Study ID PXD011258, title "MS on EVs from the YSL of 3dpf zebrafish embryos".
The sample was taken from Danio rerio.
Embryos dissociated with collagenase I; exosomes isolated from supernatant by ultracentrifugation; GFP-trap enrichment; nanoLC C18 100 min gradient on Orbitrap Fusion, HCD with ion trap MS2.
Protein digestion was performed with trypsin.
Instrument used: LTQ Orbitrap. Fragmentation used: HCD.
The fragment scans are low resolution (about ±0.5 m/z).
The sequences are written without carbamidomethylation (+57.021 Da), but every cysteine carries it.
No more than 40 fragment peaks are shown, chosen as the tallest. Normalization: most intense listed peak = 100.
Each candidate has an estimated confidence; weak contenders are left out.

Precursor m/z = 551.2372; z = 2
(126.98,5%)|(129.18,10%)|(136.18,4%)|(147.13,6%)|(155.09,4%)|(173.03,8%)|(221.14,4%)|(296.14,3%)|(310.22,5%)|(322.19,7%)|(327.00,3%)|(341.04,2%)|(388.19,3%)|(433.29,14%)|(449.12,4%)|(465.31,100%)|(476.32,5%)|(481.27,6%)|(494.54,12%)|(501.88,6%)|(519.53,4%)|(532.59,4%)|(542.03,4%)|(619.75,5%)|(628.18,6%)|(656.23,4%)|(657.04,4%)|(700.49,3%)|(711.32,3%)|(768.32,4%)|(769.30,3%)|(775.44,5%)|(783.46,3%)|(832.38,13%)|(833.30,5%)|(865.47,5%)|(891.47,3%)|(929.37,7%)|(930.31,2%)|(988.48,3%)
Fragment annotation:
| m/z | ion |
|---|---|
| 129.18 | y1-H2O |
| 136.18 | imm. Y |
| 147.13 | y1 |
| 155.09 | b2-H2O |
| 173.03 | b2 |
| 310.22 | y2 |
| 327.00 | b4 |
| 388.19 | y6²⁺ |
| 465.31 | y8²⁺ |
| 481.27 | y4 |
| 832.38 | y7 |
| 833.30 | y7 isotope |
| 929.37 | y8 |
| 930.31 | y8 isotope |
Sequences that fit: {"GDPGFM(ox)GNYK": "99%"}
Chemical formula: C48H68N12O16S
Precursor error: +0.1 ppm
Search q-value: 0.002
Taxon: Danio rerio
Precursor neutral mass: 1100.460 Da
Specificity: one end was not made by the enzyme